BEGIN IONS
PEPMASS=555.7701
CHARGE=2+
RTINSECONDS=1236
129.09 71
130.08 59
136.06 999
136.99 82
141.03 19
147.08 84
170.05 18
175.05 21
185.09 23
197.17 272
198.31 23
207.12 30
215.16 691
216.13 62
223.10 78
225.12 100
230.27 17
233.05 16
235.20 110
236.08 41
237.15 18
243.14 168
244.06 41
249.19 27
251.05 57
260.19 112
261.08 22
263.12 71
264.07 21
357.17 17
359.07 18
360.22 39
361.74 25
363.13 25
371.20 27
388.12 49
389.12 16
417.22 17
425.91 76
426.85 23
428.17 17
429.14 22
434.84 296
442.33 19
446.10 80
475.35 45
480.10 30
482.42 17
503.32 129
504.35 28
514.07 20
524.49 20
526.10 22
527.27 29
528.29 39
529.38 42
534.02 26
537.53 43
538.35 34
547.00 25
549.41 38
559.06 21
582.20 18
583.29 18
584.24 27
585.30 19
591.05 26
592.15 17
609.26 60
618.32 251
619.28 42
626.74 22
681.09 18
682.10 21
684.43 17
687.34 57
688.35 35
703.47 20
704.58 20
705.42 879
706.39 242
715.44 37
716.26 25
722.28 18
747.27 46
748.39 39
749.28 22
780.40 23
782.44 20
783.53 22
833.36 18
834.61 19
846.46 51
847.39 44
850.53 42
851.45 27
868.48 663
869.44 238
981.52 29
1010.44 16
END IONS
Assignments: {"y1+": 147.08, "y2+": 260.19, "y4+": 503.32, "y5+": 618.32, "y6+": 705.42, "y7+": 868.48, "y7++": 434.84, "y8+": 981.52, "b2+": 243.14, "b6+": 722.28, "y1-H2O+": 129.09, "y3-H2O+": 371.20, "y6-H2O+": 687.34, "b2-H2O+": 225.12, "b3-H2O+": 388.12, "a2+": 215.16, "immonium Y": 136.06, "b3-H2O+ 13C": 389.12, "y4+ 13C": 504.35, "y5+ 13C": 619.28, "y6+ 13C": 706.39, "y7+ 13C": 869.44}
Possible sequences:
1. ELYSDNELK - confident, 99%
Monoisotopic mass: 1109.5241 Da; Mass error: +1.4 ppm; Cleavages seen: 8 of 8; Source protein: S-methyl-5-thioribose kinase (Ccel_1288, B8I0R9); Residues: 204-212; Neutral mass: 1109.526 Da; Stretches of unproven order: none

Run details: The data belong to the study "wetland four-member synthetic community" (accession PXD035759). Cell pellets lysed in SDS/DTT buffer at 60 °C, TCA/acetone precipitation, filter-aided sample preparation with Trypsin/LysC digestion; 2D-LC-MS/MS, label-free, on an Orbitrap instrument. The proteins underwent trypsin digestion. The spectra come from LTQ Orbitrap Elite, and fragmentation was by HCD. Fragment masses are of low resolution, good to about 0.5 m/z.